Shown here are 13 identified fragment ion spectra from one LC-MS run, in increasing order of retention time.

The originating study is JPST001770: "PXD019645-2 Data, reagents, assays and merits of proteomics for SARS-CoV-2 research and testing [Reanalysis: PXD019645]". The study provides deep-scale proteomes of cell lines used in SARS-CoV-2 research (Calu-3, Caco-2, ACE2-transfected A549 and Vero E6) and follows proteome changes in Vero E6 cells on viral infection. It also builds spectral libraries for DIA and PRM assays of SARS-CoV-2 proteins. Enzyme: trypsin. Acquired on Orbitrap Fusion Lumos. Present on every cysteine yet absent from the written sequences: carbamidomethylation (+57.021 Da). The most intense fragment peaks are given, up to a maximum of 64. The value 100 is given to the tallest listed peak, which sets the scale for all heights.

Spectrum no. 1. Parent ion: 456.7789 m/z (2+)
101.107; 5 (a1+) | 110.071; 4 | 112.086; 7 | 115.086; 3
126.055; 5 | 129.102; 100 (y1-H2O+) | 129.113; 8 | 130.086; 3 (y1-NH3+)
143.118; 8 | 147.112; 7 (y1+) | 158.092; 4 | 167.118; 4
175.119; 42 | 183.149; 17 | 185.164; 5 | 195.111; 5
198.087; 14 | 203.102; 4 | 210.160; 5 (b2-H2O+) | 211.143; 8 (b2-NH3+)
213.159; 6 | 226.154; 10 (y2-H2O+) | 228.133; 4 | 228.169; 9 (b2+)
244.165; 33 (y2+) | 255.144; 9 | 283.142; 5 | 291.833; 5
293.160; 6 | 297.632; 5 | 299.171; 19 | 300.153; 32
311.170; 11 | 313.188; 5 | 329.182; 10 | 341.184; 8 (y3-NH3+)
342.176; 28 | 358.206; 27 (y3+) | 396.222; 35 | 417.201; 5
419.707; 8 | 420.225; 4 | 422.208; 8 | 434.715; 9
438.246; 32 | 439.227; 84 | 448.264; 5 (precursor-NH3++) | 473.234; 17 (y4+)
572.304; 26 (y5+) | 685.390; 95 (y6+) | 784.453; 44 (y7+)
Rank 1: KVLVDNPK
Confidence in the match: 0.99
Modified residues: none
Formula: C41H73N11O12
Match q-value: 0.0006

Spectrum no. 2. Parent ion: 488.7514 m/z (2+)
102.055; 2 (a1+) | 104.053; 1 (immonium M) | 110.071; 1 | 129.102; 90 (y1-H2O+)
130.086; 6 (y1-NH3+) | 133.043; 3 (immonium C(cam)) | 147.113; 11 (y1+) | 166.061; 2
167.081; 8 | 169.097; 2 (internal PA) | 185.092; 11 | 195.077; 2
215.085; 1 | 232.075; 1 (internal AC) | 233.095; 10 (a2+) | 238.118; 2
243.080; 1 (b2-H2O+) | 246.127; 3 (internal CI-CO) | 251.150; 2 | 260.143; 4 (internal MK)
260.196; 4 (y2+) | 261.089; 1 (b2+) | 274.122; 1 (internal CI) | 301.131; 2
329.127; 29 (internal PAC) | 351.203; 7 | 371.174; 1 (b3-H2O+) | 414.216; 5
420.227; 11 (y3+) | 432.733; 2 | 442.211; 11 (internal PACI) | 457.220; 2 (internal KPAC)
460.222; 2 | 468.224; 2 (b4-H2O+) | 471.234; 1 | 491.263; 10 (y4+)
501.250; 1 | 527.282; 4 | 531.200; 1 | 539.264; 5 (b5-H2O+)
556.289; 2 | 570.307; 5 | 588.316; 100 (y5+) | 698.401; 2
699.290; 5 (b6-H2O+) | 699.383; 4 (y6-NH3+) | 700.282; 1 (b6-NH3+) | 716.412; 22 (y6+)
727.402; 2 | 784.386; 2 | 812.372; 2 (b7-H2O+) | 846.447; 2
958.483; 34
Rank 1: EMKPACIK
Confidence in the match: 0.99
Modified residues: only the fixed ones
Formula: C41H73N11O12S2
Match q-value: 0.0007

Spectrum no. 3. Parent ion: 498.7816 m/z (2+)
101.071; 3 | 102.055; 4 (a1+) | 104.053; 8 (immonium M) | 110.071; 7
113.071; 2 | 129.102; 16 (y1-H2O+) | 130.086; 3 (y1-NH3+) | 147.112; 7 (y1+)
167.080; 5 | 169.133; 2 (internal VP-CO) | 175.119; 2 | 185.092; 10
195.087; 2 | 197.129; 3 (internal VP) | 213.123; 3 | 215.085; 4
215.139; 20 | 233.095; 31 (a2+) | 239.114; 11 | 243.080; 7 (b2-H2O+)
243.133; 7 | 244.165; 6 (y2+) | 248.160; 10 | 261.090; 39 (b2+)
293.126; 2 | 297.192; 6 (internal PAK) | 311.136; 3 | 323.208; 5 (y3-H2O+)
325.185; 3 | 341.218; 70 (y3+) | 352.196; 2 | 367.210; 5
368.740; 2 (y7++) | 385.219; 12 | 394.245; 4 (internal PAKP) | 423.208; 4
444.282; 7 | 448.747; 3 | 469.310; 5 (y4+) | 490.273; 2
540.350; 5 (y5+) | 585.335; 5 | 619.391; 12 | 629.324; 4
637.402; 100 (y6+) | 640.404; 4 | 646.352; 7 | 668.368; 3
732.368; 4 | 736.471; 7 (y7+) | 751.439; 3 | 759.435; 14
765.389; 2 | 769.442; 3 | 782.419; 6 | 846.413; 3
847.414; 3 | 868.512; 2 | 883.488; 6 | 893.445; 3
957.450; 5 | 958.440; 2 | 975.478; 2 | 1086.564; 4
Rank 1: EMVPAKPPK
Confidence in the match: 0.99
Modified residues: none
Formula: C45H77N11O12S
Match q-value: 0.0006
Probably co-isolated: LESGMQNM(ox)SIHTK, charge 3, m/z 497.90; its peaks: 243.133: b2+; 248.160: y2+; 385.219: y3+; 585.335: y5+; 732.368: y6+; 846.413: y7+

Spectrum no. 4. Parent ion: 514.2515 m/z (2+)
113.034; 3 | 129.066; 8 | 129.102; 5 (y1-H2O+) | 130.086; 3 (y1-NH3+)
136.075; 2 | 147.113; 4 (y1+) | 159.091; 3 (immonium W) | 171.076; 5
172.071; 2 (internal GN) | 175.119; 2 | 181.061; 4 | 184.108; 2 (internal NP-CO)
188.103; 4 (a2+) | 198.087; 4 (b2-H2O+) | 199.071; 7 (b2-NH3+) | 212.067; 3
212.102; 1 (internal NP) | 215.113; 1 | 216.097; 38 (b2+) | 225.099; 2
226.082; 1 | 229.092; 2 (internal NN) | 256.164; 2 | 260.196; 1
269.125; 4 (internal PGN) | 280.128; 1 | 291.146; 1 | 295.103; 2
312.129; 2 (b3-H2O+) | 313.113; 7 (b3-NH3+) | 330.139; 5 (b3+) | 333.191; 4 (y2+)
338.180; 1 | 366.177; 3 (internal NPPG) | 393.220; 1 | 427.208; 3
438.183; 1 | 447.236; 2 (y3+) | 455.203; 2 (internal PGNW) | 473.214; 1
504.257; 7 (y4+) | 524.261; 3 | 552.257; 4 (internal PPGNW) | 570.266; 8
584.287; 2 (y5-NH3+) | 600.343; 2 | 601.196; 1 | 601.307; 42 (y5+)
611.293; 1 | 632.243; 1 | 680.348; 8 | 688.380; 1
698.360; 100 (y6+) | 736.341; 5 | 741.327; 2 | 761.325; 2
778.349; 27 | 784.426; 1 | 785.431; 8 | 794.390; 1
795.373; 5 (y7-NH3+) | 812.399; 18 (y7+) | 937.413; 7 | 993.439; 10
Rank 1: TNNPPGNWK
Confidence in the match: 0.99
Modified residues: none
Formula: C45H66N14O14
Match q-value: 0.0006

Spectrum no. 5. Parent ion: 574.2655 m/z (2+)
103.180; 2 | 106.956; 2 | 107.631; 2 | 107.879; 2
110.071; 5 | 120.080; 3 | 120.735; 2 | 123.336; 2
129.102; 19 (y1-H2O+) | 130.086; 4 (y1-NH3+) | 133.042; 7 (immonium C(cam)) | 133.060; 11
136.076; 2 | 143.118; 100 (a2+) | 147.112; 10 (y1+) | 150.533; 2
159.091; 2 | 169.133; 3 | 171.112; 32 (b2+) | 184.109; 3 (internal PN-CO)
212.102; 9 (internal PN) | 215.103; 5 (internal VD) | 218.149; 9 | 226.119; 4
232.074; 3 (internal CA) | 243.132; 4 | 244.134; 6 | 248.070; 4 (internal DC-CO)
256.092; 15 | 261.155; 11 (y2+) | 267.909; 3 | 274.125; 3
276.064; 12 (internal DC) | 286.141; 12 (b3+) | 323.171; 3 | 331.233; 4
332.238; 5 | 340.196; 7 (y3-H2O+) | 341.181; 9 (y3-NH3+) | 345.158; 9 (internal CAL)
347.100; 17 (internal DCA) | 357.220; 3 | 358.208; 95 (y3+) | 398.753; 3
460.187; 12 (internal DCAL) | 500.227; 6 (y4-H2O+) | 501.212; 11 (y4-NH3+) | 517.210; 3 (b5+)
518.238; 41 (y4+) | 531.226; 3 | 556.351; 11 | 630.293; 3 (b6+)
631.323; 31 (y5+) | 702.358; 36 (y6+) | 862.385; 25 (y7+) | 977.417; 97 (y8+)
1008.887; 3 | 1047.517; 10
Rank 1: AVDCALCPNK
Confidence in the match: 0.99
Modified residues: only the fixed ones
Formula: C46H78N14O16S2
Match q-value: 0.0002

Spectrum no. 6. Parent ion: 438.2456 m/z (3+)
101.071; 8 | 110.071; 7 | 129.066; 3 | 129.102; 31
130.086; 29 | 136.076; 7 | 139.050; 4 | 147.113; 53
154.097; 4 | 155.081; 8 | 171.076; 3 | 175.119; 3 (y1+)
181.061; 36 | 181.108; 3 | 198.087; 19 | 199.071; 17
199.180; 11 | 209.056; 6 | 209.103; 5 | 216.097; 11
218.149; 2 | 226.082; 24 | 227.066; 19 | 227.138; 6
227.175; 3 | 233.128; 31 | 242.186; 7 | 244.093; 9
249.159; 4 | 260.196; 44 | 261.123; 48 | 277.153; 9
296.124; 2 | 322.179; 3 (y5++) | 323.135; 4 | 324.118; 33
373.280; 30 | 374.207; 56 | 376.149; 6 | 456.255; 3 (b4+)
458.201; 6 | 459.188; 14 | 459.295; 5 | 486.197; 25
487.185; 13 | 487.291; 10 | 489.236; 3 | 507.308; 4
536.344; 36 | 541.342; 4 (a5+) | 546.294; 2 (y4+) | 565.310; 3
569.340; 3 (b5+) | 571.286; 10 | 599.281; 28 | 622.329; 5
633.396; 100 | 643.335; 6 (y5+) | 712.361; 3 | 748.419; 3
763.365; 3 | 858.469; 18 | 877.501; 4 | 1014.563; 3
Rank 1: RIEGLTPEEIR
Confidence in the match: 0.90
Modified residues: none
Formula: C56H97N17O19
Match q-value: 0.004

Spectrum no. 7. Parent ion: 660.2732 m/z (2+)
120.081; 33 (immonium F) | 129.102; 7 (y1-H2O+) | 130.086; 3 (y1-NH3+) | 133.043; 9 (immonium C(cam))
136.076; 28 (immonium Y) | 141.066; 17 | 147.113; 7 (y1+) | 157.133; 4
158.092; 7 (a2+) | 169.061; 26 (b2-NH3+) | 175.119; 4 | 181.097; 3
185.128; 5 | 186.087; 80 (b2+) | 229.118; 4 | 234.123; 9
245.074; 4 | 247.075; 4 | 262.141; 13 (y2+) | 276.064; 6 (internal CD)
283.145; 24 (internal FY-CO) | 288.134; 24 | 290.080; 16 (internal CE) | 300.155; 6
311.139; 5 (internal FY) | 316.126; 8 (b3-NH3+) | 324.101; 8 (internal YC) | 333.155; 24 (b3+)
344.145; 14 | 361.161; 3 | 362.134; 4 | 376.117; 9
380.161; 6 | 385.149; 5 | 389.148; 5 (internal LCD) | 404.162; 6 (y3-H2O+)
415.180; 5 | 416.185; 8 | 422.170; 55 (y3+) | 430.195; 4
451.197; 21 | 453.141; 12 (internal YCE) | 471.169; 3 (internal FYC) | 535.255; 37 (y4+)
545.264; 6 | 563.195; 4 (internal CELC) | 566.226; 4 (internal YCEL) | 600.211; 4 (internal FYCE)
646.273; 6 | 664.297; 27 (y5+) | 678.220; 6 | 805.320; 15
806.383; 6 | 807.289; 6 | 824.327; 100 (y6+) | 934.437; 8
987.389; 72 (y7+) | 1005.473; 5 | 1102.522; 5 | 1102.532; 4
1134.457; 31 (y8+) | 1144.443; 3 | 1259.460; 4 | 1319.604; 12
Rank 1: ANFYCELCDK
Confidence in the match: 0.99
Modified residues: only the fixed ones
Formula: C56H82N14O19S2
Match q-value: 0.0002

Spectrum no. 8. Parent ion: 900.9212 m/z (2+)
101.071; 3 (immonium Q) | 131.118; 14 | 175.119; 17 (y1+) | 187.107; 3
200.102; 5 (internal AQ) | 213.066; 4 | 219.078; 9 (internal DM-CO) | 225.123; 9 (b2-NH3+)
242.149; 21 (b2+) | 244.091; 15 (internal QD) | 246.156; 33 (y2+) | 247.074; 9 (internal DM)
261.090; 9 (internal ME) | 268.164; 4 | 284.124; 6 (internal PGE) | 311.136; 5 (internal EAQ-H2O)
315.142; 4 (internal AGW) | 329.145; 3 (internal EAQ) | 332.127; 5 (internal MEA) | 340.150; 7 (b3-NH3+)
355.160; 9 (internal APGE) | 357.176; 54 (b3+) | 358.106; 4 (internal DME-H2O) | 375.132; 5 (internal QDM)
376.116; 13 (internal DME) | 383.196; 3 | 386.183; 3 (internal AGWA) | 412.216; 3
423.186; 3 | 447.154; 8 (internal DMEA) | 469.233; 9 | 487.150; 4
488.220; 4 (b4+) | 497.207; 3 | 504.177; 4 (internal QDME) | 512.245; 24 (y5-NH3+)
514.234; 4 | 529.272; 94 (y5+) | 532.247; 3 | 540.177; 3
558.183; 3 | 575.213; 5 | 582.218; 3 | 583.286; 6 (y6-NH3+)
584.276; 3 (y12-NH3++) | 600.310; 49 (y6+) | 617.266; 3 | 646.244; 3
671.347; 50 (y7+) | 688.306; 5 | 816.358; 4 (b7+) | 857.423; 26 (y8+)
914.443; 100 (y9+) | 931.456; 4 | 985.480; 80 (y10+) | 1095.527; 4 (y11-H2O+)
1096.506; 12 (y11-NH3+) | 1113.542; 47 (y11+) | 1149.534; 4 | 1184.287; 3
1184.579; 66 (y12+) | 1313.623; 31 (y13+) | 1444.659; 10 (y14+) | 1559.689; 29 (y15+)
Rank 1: LQDMEAQAGWAAPGEAR
Confidence in the match: 0.99
Modified residues: none
Formula: C76H117N23O26S
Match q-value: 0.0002

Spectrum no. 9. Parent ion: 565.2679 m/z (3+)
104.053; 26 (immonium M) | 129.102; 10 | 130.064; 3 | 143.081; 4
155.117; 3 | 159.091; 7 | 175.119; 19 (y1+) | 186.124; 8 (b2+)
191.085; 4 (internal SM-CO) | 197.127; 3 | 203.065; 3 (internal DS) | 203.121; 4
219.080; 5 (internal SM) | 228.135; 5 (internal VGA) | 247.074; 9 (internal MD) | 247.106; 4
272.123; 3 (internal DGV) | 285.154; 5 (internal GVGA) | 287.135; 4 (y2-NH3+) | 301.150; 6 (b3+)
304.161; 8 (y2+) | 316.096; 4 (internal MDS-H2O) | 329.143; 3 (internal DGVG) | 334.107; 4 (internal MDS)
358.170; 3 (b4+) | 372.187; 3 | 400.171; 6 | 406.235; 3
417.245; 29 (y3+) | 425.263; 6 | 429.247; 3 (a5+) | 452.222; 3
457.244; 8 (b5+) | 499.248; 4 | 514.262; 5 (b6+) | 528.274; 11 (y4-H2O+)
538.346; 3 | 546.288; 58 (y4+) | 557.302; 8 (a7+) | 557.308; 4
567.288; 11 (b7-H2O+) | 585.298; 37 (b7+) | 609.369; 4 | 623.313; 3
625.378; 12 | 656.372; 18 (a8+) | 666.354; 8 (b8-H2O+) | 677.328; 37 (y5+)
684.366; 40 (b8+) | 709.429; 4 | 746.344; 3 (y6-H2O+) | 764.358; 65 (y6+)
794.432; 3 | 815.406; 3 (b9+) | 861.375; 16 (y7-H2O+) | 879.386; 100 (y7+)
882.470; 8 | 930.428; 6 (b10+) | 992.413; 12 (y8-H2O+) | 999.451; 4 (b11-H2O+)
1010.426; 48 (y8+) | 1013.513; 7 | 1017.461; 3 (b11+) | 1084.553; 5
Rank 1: GKDGVGAVMDSMELER
Confidence in the match: 0.99
Modified residues: none
Formula: C68H116N20O26S2
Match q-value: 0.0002

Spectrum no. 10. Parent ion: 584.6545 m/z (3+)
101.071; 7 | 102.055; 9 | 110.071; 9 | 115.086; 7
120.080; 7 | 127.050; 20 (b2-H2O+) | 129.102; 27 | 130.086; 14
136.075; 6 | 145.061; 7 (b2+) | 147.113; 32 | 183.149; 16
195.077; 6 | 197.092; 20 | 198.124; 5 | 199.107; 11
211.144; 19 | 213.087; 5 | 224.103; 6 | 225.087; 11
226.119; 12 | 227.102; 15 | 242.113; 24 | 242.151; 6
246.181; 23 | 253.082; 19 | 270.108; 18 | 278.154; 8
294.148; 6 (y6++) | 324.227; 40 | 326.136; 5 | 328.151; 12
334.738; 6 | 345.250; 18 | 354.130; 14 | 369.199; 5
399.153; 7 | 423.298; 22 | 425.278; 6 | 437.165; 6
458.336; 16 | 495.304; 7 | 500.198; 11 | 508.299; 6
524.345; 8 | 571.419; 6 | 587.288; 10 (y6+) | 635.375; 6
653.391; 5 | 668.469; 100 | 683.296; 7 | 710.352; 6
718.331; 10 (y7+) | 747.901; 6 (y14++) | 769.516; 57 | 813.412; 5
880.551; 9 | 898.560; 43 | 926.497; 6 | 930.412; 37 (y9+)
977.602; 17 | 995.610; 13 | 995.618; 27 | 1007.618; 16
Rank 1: SGLPLLLKPDMPNGSGR
Confidence in the match: 0.90
Modified residues: none
Formula: C76H130N22O23S
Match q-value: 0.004

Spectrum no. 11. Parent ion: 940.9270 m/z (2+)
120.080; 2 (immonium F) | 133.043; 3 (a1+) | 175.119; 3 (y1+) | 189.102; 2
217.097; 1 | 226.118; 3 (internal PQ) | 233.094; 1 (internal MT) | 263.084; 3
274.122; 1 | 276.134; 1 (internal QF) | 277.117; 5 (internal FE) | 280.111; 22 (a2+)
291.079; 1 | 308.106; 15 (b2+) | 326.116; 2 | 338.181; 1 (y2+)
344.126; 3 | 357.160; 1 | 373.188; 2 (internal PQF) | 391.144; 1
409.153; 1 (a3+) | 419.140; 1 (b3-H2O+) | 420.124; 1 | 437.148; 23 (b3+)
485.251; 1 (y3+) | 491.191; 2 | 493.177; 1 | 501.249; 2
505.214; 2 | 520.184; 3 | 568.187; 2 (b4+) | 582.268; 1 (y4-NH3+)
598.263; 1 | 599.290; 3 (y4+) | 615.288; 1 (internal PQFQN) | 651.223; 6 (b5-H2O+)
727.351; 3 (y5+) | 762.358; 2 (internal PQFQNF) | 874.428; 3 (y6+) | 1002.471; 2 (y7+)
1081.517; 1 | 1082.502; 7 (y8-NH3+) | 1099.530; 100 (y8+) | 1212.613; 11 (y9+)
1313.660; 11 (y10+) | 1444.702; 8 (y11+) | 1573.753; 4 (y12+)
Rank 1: CFEMTIPQFQNFYR
Confidence in the match: 0.99
Modified residues: only the fixed ones
Formula: C86H121N21O23S2
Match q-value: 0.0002

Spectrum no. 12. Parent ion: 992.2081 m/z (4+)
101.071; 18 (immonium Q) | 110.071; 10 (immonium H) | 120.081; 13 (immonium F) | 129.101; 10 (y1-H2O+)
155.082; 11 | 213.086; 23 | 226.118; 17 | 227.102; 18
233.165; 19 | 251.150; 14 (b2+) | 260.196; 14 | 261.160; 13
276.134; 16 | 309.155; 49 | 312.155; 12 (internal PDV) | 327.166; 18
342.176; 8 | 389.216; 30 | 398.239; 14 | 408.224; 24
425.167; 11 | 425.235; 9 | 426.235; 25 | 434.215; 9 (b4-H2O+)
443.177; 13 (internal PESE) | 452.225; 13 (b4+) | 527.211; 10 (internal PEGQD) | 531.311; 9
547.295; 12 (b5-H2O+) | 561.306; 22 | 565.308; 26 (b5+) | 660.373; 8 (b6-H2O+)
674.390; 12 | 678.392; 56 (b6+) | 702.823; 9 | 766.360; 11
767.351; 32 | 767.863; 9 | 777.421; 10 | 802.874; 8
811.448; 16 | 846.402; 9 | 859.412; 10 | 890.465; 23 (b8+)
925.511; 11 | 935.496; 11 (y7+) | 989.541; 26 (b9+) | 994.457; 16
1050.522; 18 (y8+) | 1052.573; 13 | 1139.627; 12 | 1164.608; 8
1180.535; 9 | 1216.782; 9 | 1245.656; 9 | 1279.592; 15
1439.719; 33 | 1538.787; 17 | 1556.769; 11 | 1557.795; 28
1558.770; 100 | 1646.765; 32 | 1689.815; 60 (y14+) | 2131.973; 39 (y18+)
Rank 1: LHNSIIPDVLEEDEDDPESEPEGQDIDELYHFVK
Confidence in the match: 0.90
Modified residues: none
Formula: C173H257N41O66
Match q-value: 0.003

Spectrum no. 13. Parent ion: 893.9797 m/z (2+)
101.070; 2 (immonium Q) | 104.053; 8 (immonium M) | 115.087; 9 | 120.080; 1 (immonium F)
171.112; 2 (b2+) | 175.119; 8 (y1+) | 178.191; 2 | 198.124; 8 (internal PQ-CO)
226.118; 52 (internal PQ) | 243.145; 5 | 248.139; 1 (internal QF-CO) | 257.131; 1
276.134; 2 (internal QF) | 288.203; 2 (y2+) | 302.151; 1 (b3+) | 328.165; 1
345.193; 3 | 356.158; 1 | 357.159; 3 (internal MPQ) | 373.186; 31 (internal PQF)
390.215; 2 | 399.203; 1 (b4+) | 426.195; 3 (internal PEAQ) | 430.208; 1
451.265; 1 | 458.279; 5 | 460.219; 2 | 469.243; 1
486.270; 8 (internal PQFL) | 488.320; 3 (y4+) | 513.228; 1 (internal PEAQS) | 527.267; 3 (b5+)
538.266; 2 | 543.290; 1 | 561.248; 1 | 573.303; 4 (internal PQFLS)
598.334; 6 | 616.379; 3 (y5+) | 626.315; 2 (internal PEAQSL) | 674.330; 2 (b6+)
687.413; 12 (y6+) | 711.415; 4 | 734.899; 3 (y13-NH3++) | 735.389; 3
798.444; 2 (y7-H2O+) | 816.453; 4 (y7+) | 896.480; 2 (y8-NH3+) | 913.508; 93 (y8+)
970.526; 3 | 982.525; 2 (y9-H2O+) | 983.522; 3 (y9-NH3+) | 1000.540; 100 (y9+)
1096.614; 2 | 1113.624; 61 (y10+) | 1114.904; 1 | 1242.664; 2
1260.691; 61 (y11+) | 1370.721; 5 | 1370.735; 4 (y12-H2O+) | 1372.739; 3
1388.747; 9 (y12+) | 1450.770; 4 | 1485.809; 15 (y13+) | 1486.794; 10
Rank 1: LGMPQFLSPEAQSLLR
Confidence in the match: 0.99
Modified residues: none
Formula: C80H131N21O23S
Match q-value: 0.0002